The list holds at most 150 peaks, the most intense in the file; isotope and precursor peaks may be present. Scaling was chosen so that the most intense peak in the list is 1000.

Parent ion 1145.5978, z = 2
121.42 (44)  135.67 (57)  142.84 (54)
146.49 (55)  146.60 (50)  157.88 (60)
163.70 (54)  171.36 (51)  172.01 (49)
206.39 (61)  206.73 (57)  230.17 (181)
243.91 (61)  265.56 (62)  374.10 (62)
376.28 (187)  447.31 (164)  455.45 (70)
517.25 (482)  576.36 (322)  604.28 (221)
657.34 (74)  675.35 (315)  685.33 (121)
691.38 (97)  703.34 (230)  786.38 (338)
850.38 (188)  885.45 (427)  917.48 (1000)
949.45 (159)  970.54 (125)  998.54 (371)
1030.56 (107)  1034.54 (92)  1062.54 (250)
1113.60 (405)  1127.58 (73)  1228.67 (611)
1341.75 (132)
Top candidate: [+229.1629]-DGDSVM[+15.9949]VLPTIPEDEAK[+229.1629], almost certain, 99%
Modified residues: a TMT 6/10/11-plex tag on the N-terminus, oxidation on M6 and a TMT 6/10/11-plex tag on K17
Calculated monoisotopic mass: 2289.1816 Da
Matched intensity: 85%
Cleavages seen: 12 of 16
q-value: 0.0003
Organism: Canis lupus
Matched peaks: y6 (917.48); y9 (1228.67); b3 (517.25); b7-CH4SO (885.45); y8-H2O (1113.60); b8-CH4SO (998.54); b6-CH4SO (786.38); y3 (576.36); a5 (675.35); b8 (1062.54); b5 (703.34); b4 (604.28); b6 (850.38); y1 (376.28); intact tag (230.17); y2 (447.31); b7 (949.45); y10 (1341.75); b5-H2O (685.33); y7 (1030.56); y4 (691.38); a8 (1034.54)

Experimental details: The sample was sourced from Canis lupus familiaris. The sample: strain: MDCK-II. Digestion: trypsin. Instrument: Orbitrap Fusion Lumos.